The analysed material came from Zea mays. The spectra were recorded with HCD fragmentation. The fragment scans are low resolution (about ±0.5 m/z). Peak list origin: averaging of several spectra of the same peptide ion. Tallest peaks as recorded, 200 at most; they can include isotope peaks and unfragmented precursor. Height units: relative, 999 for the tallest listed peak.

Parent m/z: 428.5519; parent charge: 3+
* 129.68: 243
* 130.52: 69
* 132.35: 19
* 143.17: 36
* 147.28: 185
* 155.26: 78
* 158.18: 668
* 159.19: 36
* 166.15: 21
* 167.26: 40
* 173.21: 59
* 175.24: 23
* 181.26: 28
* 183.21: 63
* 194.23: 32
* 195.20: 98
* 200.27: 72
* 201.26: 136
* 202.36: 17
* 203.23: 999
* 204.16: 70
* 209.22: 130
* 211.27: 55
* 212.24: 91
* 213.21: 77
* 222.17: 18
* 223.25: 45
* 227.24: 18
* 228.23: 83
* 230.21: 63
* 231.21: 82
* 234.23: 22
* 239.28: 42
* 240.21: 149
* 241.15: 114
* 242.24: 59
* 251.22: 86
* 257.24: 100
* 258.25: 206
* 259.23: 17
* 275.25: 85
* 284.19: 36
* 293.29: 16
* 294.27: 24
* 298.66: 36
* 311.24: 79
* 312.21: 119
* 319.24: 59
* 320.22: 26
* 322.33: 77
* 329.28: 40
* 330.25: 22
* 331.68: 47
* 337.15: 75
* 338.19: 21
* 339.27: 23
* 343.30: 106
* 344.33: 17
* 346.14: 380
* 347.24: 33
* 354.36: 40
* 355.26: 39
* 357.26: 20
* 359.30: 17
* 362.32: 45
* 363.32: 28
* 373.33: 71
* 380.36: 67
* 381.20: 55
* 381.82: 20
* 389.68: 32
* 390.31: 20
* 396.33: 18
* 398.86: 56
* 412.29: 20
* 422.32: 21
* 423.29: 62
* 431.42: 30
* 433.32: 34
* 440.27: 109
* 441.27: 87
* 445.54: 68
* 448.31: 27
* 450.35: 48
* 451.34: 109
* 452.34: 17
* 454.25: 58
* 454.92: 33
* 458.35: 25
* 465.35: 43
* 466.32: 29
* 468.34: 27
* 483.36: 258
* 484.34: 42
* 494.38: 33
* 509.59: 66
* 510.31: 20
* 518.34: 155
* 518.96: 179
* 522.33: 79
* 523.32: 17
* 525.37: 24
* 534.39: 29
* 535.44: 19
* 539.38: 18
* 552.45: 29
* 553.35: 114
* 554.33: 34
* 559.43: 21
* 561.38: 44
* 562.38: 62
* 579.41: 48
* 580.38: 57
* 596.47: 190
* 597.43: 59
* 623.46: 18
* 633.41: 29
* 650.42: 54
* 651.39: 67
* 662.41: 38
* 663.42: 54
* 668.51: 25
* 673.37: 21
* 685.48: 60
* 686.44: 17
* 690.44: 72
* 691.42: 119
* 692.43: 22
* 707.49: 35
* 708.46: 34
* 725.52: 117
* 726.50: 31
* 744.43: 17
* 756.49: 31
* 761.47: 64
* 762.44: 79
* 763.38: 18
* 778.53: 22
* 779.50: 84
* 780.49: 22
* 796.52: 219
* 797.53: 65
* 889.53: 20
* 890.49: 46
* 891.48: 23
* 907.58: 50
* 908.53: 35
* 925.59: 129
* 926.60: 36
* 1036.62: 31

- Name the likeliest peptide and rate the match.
  MVQEAELHAQK
Estimated probability: 99%

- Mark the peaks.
  - a2, 203.23
- y3 or y9-H2O(3+), 346.14
- y4, 483.36
- y7, 796.52
- y2-NH3, 258.25
- y5, 596.47
- y1, 147.28
- y9-H2O(2+), 518.34
- y8, 925.59
- y6, 725.52
- y2-H2O, 257.24
- y2, 275.25
- y7-NH3, 779.50
- b2, 231.21
- y7 isotope, 797.53
- y5 isotope, 597.43
- y4 isotope, 484.34
- y8 isotope, 926.60
- y6 isotope, 726.50
- y7-NH3 isotope, 780.49
- b5, 559.43
- b3, 359.30

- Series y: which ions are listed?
  y1, y2, y4, y5, y6, y7 and y8.

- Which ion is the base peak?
  You are looking at a2 at m/z 203.23, which corresponds to the first 2 residues (MV), charge 1+, minus CO.

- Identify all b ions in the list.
  b2, b3 and b5.

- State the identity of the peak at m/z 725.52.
  What appears at m/z 725.52 is y6, namely the last 6 residues (ELHAQK), charge 1+.